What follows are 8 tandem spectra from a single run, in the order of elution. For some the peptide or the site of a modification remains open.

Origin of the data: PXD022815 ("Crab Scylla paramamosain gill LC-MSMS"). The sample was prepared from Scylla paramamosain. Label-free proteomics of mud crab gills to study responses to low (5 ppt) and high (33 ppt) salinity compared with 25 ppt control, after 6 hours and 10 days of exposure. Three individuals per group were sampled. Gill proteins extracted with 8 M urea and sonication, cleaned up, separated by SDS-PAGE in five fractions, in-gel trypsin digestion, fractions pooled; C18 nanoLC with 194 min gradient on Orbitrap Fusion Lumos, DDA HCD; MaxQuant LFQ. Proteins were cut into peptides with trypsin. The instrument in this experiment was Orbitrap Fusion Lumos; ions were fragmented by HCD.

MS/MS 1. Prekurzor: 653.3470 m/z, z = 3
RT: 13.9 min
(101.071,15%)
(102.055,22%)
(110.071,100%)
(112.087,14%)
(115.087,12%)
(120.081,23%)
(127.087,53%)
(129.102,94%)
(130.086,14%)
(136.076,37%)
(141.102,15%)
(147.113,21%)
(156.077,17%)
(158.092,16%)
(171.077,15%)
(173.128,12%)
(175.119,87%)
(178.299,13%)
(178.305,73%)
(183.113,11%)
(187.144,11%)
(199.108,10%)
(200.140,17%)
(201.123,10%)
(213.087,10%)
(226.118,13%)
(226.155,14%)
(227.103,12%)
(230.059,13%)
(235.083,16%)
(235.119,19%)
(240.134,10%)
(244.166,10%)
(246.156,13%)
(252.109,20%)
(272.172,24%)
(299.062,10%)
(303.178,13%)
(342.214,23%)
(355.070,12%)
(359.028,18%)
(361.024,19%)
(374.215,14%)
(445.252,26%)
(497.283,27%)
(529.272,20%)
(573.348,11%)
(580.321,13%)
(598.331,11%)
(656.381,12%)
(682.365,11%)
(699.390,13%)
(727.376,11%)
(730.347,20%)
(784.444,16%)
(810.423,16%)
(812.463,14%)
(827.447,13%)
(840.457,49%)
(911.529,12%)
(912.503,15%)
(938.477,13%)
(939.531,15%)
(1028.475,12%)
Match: RKPDTIEVQQM[Oxidation]K[Carbamyl]AQAR
Confidence: moderate
Other possibilities: none
Peak annotations:
(101.071,15%) = imm. Q
(102.055,22%) = imm. E
(110.071,100%) = ?
(112.087,14%) = imm. R-NH3
(115.087,12%) = ?
(120.081,23%) = ?
(127.087,53%) = ?
(129.102,94%) = ?
(130.086,14%) = ?
(136.076,37%) = ?
(141.102,15%) = ?
(147.113,21%) = ?
(156.077,17%) = ?
(158.092,16%) = y1-NH3
(171.077,15%) = ?
(173.128,12%) = ?
(175.119,87%) = y1
(178.299,13%) = ?
(178.305,73%) = ?
(183.113,11%) = ?
(187.144,11%) = ?
(199.108,10%) = ?
(200.140,17%) = ?
(201.123,10%) = ?
(213.087,10%) = ?
(226.118,13%) = ?
(226.155,14%) = ?
(227.103,12%) = ?
(230.059,13%) = ?
(235.083,16%) = ?
(235.119,19%) = ?
(240.134,10%) = ?
(244.166,10%) = ?
(246.156,13%) = y2
(252.109,20%) = ?
(272.172,24%) = ?
(299.062,10%) = ?
(303.178,13%) = ?
(342.214,23%) = ?
(355.070,12%) = ?
(359.028,18%) = ?
(361.024,19%) = ?
(374.215,14%) = y3
(445.252,26%) = y4
(497.283,27%) = b4
(529.272,20%) = ?
(573.348,11%) = ?
(580.321,13%) = b5-H2O
(598.331,11%) = b5
(656.381,12%) = ?
(682.365,11%) = ?
(699.390,13%) = y6-CH4SO
(727.376,11%) = ?
(730.347,20%) = ?
(784.444,16%) = ?
(810.423,16%) = ?
(812.463,14%) = a7
(827.447,13%) = y7-CH4SO
(840.457,49%) = b7
(911.529,12%) = a8
(912.503,15%) = ?
(938.477,13%) = ?
(939.531,15%) = b8
(1028.475,12%) = ?

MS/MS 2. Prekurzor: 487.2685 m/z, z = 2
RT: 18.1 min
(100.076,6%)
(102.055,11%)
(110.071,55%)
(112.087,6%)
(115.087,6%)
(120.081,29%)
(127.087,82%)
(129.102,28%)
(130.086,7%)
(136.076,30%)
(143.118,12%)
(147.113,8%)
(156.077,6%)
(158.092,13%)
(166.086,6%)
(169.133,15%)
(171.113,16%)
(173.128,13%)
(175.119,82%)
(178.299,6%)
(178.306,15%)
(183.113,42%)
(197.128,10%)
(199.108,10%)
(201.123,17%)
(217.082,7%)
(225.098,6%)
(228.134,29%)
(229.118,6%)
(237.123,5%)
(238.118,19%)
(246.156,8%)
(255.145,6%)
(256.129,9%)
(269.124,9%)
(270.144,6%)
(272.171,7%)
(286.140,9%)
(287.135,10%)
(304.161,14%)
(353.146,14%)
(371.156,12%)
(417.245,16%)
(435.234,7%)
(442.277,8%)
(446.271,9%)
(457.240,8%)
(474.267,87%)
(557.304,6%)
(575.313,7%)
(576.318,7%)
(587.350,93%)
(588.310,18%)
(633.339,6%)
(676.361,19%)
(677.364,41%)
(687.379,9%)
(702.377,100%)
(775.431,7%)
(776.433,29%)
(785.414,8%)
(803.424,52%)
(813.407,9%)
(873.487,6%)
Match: TPVTELASR
Confidence: high
Other possibilities: none
Calculated mass: 972.5240 Da
Explained intensity: 15%
Bonds covered: 5 of 8
Peak annotations:
(100.076,6%) = ?
(102.055,11%) = imm. E
(110.071,55%) = ?
(112.087,6%) = imm. R-NH3
(115.087,6%) = ?
(120.081,29%) = ?
(127.087,82%) = ?
(129.102,28%) = ?
(130.086,7%) = ?
(136.076,30%) = ?
(143.118,12%) = ?
(147.113,8%) = ?
(156.077,6%) = ?
(158.092,13%) = y1-NH3
(166.086,6%) = ?
(169.133,15%) = ?
(171.113,16%) = a2
(173.128,13%) = ?
(175.119,82%) = y1
(178.299,6%) = ?
(178.306,15%) = ?
(183.113,42%) = ?
(197.128,10%) = ?
(199.108,10%) = b2
(201.123,17%) = ?
(217.082,7%) = ?
(225.098,6%) = ?
(228.134,29%) = ?
(229.118,6%) = ?
(237.123,5%) = ?
(238.118,19%) = ?
(246.156,8%) = ?
(255.145,6%) = ?
(256.129,9%) = ?
(269.124,9%) = ?
(270.144,6%) = ?
(272.171,7%) = ?
(286.140,9%) = ?
(287.135,10%) = ?
(304.161,14%) = ?
(353.146,14%) = ?
(371.156,12%) = ?
(417.245,16%) = ?
(435.234,7%) = ?
(442.277,8%) = ?
(446.271,9%) = y4
(457.240,8%) = ?
(474.267,87%) = ?
(557.304,6%) = y5-H2O
(575.313,7%) = y5
(576.318,7%) = ?
(587.350,93%) = ?
(588.310,18%) = ?
(633.339,6%) = ?
(676.361,19%) = y6
(677.364,41%) = ?
(687.379,9%) = ?
(702.377,100%) = ?
(775.431,7%) = y7
(776.433,29%) = ?
(785.414,8%) = ?
(803.424,52%) = ?
(813.407,9%) = ?
(873.487,6%) = ?

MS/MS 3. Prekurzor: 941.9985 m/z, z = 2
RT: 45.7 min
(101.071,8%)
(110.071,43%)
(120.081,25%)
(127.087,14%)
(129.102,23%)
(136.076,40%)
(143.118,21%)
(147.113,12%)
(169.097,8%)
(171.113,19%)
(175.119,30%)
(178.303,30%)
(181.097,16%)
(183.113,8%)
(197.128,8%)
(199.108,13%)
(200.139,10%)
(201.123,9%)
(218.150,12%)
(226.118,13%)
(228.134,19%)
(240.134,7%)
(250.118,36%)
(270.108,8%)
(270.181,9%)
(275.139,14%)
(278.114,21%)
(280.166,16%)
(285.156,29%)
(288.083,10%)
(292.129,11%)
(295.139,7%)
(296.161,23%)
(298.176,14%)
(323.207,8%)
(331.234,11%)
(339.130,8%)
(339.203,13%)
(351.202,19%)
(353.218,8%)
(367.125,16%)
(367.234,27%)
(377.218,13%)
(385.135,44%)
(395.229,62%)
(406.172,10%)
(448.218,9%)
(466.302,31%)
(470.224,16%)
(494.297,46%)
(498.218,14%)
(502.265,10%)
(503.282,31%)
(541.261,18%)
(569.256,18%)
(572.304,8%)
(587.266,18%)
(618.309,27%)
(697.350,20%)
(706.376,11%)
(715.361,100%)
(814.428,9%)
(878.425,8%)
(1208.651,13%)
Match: VGINYQPPTVVPN[Deamidated]GDLAK
Confidence: very high
Other possibilities: none
Calculated mass: 1881.9836 Da
Explained intensity: 52%
Bonds covered: 9 of 17
Peak annotations:
(101.071,8%) = imm. Q
(110.071,43%) = ?
(120.081,25%) = ?
(127.087,14%) = ?
(129.102,23%) = a2
(136.076,40%) = imm. Y
(143.118,21%) = ?
(147.113,12%) = y1
(169.097,8%) = ?
(171.113,19%) = ?
(175.119,30%) = ?
(178.303,30%) = ?
(181.097,16%) = ?
(183.113,8%) = ?
(197.128,8%) = ?
(199.108,13%) = ?
(200.139,10%) = y2-H2O
(201.123,9%) = y2-NH3
(218.150,12%) = y2
(226.118,13%) = ?
(228.134,19%) = ?
(240.134,7%) = ?
(250.118,36%) = ?
(270.108,8%) = internal-PN[Deamidated]G
(270.181,9%) = b3
(275.139,14%) = ?
(278.114,21%) = ?
(280.166,16%) = internal-PTV-H2O
(285.156,29%) = internal-GIN
(288.083,10%) = internal-N[Deamidated]GD
(292.129,11%) = ?
(295.139,7%) = ?
(296.161,23%) = internal-PPT
(298.176,14%) = internal-PTV
(323.207,8%) = ?
(331.234,11%) = y3
(339.130,8%) = ?
(339.203,13%) = ?
(351.202,19%) = ?
(353.218,8%) = ?
(367.125,16%) = ?
(367.234,27%) = ?
(377.218,13%) = ?
(385.135,44%) = internal-PN[Deamidated]GD
(395.229,62%) = internal-PPTV
(406.172,10%) = internal-NYQ
(448.218,9%) = internal-GINY
(466.302,31%) = ?
(470.224,16%) = ?
(494.297,46%) = internal-PPTVV
(498.218,14%) = internal-PN[Deamidated]GDL
(502.265,10%) = ?
(503.282,31%) = y5
(541.261,18%) = ?
(569.256,18%) = internal-PN[Deamidated]GDLA
(572.304,8%) = ?
(587.266,18%) = ?
(618.309,27%) = y6
(697.350,20%) = y7-H2O
(706.376,11%) = ?
(715.361,100%) = y7
(814.428,9%) = y8
(878.425,8%) = ?
(1208.651,13%) = y12

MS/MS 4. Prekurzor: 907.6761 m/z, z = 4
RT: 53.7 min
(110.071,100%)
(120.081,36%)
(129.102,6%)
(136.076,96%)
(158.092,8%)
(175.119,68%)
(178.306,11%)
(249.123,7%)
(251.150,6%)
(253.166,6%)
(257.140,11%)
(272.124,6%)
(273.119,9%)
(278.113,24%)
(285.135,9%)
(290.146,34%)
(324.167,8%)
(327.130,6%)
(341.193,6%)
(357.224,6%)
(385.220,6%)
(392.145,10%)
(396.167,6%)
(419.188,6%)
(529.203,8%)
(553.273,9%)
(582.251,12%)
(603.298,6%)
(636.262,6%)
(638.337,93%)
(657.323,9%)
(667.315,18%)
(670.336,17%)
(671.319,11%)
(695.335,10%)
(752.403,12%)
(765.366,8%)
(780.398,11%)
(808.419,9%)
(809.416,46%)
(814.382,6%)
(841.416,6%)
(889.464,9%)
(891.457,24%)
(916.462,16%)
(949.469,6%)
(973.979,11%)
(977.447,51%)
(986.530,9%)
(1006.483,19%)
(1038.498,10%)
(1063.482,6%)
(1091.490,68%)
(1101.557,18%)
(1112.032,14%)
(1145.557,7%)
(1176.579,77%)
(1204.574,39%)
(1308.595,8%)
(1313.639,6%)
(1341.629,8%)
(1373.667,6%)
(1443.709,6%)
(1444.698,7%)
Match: GGYFPSRPDNIHFEDVDGVADIRDM[Oxidation]LLYEDR
Confidence: high
Other possibilities: none
Calculated mass: 3626.6736 Da
Explained intensity: 81%
Bonds covered: 14 of 30
Peak annotations:
(110.071,100%) = imm. H
(120.081,36%) = imm. F
(129.102,6%) = ?
(136.076,96%) = imm. Y
(158.092,8%) = y1-NH3
(175.119,68%) = y1
(178.306,11%) = ?
(249.123,7%) = ?
(251.150,6%) = internal-IH
(253.166,6%) = ?
(257.140,11%) = internal-HF-CO
(272.124,6%) = internal-VDG
(273.119,9%) = y2-NH3
(278.113,24%) = b3
(285.135,9%) = internal-HF
(290.146,34%) = y2
(324.167,8%) = ?
(327.130,6%) = internal-PDN
(341.193,6%) = internal-PSR
(357.224,6%) = ?
(385.220,6%) = internal-DIR
(392.145,10%) = internal-FED
(396.167,6%) = ?
(419.188,6%) = y3
(529.203,8%) = internal-HFED
(553.273,9%) = internal-PSRPD
(582.251,12%) = y4
(603.298,6%) = ?
(636.262,6%) = ?
(638.337,93%) = y10-CH4SO^2+
(657.323,9%) = ?
(667.315,18%) = internal-PSRPDN
(670.336,17%) = y10^2+
(671.319,11%) = b12^2+
(695.335,10%) = y5
(752.403,12%) = ?
(765.366,8%) = b7
(780.398,11%) = ?
(808.419,9%) = y6
(809.416,46%) = y14-CH4SO^2+
(814.382,6%) = ?
(841.416,6%) = y14^2+
(889.464,9%) = ?
(891.457,24%) = y7-CH4SO
(916.462,16%) = ?
(949.469,6%) = ?
(973.979,11%) = ?
(977.447,51%) = b9
(986.530,9%) = ?
(1006.483,19%) = y8-CH4SO
(1038.498,10%) = ?
(1063.482,6%) = ?
(1091.490,68%) = b10
(1101.557,18%) = ?
(1112.032,14%) = ?
(1145.557,7%) = ?
(1176.579,77%) = a11
(1204.574,39%) = b11
(1308.595,8%) = ?
(1313.639,6%) = a12
(1341.629,8%) = b12
(1373.667,6%) = ?
(1443.709,6%) = ?
(1444.698,7%) = ?

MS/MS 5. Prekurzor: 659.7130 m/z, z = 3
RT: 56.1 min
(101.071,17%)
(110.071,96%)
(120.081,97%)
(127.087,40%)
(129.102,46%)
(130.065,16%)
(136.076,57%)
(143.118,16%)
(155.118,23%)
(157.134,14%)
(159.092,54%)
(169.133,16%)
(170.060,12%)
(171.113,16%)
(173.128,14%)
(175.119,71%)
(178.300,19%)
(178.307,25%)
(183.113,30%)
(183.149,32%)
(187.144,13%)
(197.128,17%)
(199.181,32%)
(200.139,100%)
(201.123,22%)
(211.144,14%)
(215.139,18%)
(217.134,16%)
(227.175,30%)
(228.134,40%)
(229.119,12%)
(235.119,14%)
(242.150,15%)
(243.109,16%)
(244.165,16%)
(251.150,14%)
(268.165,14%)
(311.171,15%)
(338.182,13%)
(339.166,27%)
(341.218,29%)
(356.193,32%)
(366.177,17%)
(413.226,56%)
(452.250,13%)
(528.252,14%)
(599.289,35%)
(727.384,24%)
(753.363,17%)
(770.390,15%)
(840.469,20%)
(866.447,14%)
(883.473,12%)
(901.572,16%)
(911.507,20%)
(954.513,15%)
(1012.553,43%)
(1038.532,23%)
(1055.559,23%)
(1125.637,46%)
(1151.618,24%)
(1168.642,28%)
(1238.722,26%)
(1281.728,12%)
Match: NLQNLLILTAIK[Carbamyl]ADHTR
Confidence: high
Other possibilities: none
Calculated mass: 1976.1167 Da
Explained intensity: 41%
Bonds covered: 12 of 16
Peak annotations:
(101.071,17%) = imm. Q
(110.071,96%) = imm. H
(120.081,97%) = ?
(127.087,40%) = ?
(129.102,46%) = ?
(130.065,16%) = ?
(136.076,57%) = ?
(143.118,16%) = ?
(155.118,23%) = ?
(157.134,14%) = ?
(159.092,54%) = ?
(169.133,16%) = ?
(170.060,12%) = ?
(171.113,16%) = ?
(173.128,14%) = ?
(175.119,71%) = y1
(178.300,19%) = ?
(178.307,25%) = ?
(183.113,30%) = ?
(183.149,32%) = ?
(187.144,13%) = ?
(197.128,17%) = ?
(199.181,32%) = ?
(200.139,100%) = a2
(201.123,22%) = ?
(211.144,14%) = ?
(215.139,18%) = ?
(217.134,16%) = ?
(227.175,30%) = ?
(228.134,40%) = b2
(229.119,12%) = ?
(235.119,14%) = ?
(242.150,15%) = ?
(243.109,16%) = ?
(244.165,16%) = ?
(251.150,14%) = ?
(268.165,14%) = ?
(311.171,15%) = ?
(338.182,13%) = b3-H2O
(339.166,27%) = b3-NH3
(341.218,29%) = internal-NLL
(356.193,32%) = b3
(366.177,17%) = ?
(413.226,56%) = y3
(452.250,13%) = ?
(528.252,14%) = y4
(599.289,35%) = y5
(727.384,24%) = ?
(753.363,17%) = y6-NH3
(770.390,15%) = y6
(840.469,20%) = ?
(866.447,14%) = y7-NH3
(883.473,12%) = y7
(901.572,16%) = ?
(911.507,20%) = ?
(954.513,15%) = y8
(1012.553,43%) = ?
(1038.532,23%) = y9-NH3
(1055.559,23%) = y9
(1125.637,46%) = ?
(1151.618,24%) = y10-NH3
(1168.642,28%) = y10
(1238.722,26%) = ?
(1281.728,12%) = y11

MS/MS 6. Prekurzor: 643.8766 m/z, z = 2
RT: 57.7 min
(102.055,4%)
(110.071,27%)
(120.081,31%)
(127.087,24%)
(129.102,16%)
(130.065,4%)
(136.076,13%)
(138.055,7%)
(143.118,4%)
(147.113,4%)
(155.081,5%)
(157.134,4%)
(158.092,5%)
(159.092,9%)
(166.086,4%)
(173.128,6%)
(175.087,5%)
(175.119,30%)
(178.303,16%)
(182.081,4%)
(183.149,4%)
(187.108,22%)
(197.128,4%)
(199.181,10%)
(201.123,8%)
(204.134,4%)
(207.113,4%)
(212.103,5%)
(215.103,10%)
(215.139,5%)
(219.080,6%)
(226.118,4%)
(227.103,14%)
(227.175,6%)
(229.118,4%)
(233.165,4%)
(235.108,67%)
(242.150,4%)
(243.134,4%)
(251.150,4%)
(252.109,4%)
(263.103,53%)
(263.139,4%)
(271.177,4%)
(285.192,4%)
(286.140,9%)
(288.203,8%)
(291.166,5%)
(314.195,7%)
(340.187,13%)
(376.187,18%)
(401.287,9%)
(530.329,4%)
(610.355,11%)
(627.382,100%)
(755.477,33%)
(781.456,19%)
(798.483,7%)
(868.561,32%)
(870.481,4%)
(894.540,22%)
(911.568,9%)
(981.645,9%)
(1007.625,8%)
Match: DFLLK[Carbamyl]PEILR
Confidence: high
Other possibilities: none
Calculated mass: 1285.7394 Da
Explained intensity: 58%
Bonds covered: 8 of 9
Peak annotations:
(102.055,4%) = imm. E
(110.071,27%) = ?
(120.081,31%) = imm. F
(127.087,24%) = ?
(129.102,16%) = ?
(130.065,4%) = ?
(136.076,13%) = ?
(138.055,7%) = ?
(143.118,4%) = ?
(147.113,4%) = ?
(155.081,5%) = ?
(157.134,4%) = ?
(158.092,5%) = y1-NH3
(159.092,9%) = ?
(166.086,4%) = ?
(173.128,6%) = ?
(175.087,5%) = ?
(175.119,30%) = y1
(178.303,16%) = ?
(182.081,4%) = ?
(183.149,4%) = ?
(187.108,22%) = ?
(197.128,4%) = ?
(199.181,10%) = internal-LL-CO
(201.123,8%) = ?
(204.134,4%) = ?
(207.113,4%) = ?
(212.103,5%) = ?
(215.103,10%) = ?
(215.139,5%) = internal-EI-CO
(219.080,6%) = ?
(226.118,4%) = ?
(227.103,14%) = internal-PE
(227.175,6%) = internal-LL
(229.118,4%) = ?
(233.165,4%) = ?
(235.108,67%) = a2
(242.150,4%) = ?
(243.134,4%) = internal-EI
(251.150,4%) = ?
(252.109,4%) = ?
(263.103,53%) = b2
(263.139,4%) = ?
(271.177,4%) = y2-NH3
(285.192,4%) = internal-LK[Carbamyl]
(286.140,9%) = ?
(288.203,8%) = y2
(291.166,5%) = ?
(314.195,7%) = y5^2+
(340.187,13%) = internal-PEI
(376.187,18%) = b3
(401.287,9%) = y3
(530.329,4%) = y4
(610.355,11%) = y5-NH3
(627.382,100%) = y5
(755.477,33%) = ?
(781.456,19%) = y6-NH3
(798.483,7%) = y6
(868.561,32%) = ?
(870.481,4%) = ?
(894.540,22%) = y7-NH3
(911.568,9%) = y7
(981.645,9%) = ?
(1007.625,8%) = y8-NH3

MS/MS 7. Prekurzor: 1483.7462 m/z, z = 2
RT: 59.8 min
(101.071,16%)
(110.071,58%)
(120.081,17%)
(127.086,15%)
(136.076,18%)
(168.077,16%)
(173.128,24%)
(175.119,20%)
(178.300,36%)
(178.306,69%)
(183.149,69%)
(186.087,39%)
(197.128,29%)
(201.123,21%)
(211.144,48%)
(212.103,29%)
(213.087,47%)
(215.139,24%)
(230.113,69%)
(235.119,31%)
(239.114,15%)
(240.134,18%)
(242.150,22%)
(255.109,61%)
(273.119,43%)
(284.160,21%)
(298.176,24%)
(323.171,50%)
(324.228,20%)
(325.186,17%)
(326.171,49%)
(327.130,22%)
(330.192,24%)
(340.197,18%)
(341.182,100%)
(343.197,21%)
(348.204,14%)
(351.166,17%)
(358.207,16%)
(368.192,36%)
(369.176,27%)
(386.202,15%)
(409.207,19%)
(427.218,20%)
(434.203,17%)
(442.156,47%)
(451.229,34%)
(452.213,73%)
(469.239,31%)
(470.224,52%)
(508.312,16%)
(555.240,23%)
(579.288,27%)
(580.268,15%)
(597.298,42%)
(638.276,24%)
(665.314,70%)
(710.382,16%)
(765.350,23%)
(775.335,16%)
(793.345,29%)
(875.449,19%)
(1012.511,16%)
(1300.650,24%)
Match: QGSITQIPILTM[Oxidation]PNDDITHPIPDLTGY
Confidence: low
Other possibilities: none
Peak annotations:
(101.071,16%) = a1
(110.071,58%) = imm. H
(120.081,17%) = ?
(127.086,15%) = ?
(136.076,18%) = imm. Y
(168.077,16%) = b2-H2O
(173.128,24%) = ?
(175.119,20%) = ?
(178.300,36%) = ?
(178.306,69%) = ?
(183.149,69%) = ?
(186.087,39%) = b2
(197.128,29%) = ?
(201.123,21%) = ?
(211.144,48%) = ?
(212.103,29%) = ?
(213.087,47%) = ?
(215.139,24%) = ?
(230.113,69%) = ?
(235.119,31%) = ?
(239.114,15%) = ?
(240.134,18%) = ?
(242.150,22%) = ?
(255.109,61%) = b3-H2O
(273.119,43%) = b3
(284.160,21%) = ?
(298.176,24%) = ?
(323.171,50%) = ?
(324.228,20%) = internal-IPI
(325.186,17%) = internal-ITQ-H2O
(326.171,49%) = internal-IPD
(327.130,22%) = internal-PND
(330.192,24%) = ?
(340.197,18%) = ?
(341.182,100%) = ?
(343.197,21%) = internal-ITQ
(348.204,14%) = internal-HPI
(351.166,17%) = ?
(358.207,16%) = a4
(368.192,36%) = b4-H2O
(369.176,27%) = b4-NH3
(386.202,15%) = b4
(409.207,19%) = ?
(427.218,20%) = internal-PDLT
(434.203,17%) = ?
(442.156,47%) = internal-PNDD
(451.229,34%) = ?
(452.213,73%) = ?
(469.239,31%) = b5-H2O
(470.224,52%) = b5-NH3
(508.312,16%) = ?
(555.240,23%) = internal-PNDDI
(579.288,27%) = ?
(580.268,15%) = ?
(597.298,42%) = b6-H2O
(638.276,24%) = ?
(665.314,70%) = y6
(710.382,16%) = b7-H2O
(765.350,23%) = ?
(775.335,16%) = ?
(793.345,29%) = ?
(875.449,19%) = y8
(1012.511,16%) = y9
(1300.650,24%) = ?

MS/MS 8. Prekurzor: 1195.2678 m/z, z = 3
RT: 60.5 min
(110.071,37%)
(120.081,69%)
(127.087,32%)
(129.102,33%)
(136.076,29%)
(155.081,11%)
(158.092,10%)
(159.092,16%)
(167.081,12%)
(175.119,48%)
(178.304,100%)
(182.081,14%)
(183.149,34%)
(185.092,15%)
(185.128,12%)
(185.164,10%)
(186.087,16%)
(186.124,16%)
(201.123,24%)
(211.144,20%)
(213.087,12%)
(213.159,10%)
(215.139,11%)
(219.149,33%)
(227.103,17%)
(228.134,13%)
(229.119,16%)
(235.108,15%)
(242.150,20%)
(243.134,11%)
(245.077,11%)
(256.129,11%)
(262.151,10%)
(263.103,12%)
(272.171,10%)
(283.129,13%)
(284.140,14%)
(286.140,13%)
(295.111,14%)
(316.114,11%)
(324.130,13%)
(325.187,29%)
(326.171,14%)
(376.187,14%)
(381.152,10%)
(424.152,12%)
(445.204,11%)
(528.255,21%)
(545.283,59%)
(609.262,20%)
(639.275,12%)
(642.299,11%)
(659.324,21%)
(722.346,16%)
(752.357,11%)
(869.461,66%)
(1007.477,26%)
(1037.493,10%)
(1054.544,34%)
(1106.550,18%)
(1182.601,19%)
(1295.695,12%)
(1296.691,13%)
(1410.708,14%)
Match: VFN[Deamidated]GSGKPIDQGPSVLAEDFLDIQGQPINPWSR at M+1
Confidence: moderate
Other possibilities: VFNGSGKPIDQ[Deamidated]GPSVLAEDFLDIQGQPINPWSR at M+1 - very low
Peak annotations, assuming the first:
(110.071,37%) = ?
(120.081,69%) = imm. F
(127.087,32%) = ?
(129.102,33%) = ?
(136.076,29%) = ?
(155.081,11%) = ?
(158.092,10%) = y1-NH3
(159.092,16%) = imm. W
(167.081,12%) = ?
(175.119,48%) = y1
(178.304,100%) = ?
(182.081,14%) = ?
(183.149,34%) = ?
(185.092,15%) = ?
(185.128,12%) = ?
(185.164,10%) = ?
(186.087,16%) = ?
(186.124,16%) = ?
(201.123,24%) = ?
(211.144,20%) = ?
(213.087,12%) = ?
(213.159,10%) = ?
(215.139,11%) = ?
(219.149,33%) = a2
(227.103,17%) = ?
(228.134,13%) = ?
(229.119,16%) = ?
(235.108,15%) = ?
(242.150,20%) = ?
(243.134,11%) = ?
(245.077,11%) = ?
(256.129,11%) = ?
(262.151,10%) = y2
(263.103,12%) = ?
(272.171,10%) = ?
(283.129,13%) = ?
(284.140,14%) = ?
(286.140,13%) = ?
(295.111,14%) = ?
(316.114,11%) = internal-AED
(324.130,13%) = ?
(325.187,29%) = internal-PIN
(326.171,14%) = internal-PID
(376.187,14%) = internal-DFL
(381.152,10%) = ?
(424.152,12%) = ?
(445.204,11%) = ?
(528.255,21%) = y4-NH3
(545.283,59%) = y4
(609.262,20%) = ?
(639.275,12%) = ?
(642.299,11%) = y5-NH3
(659.324,21%) = y5
(722.346,16%) = ?
(752.357,11%) = ?
(869.461,66%) = y7
(1007.477,26%) = ?
(1037.493,10%) = ?
(1054.544,34%) = y9
(1106.550,18%) = ?
(1182.601,19%) = y10
(1295.695,12%) = y11
(1296.691,13%) = y11 13C
(1410.708,14%) = y12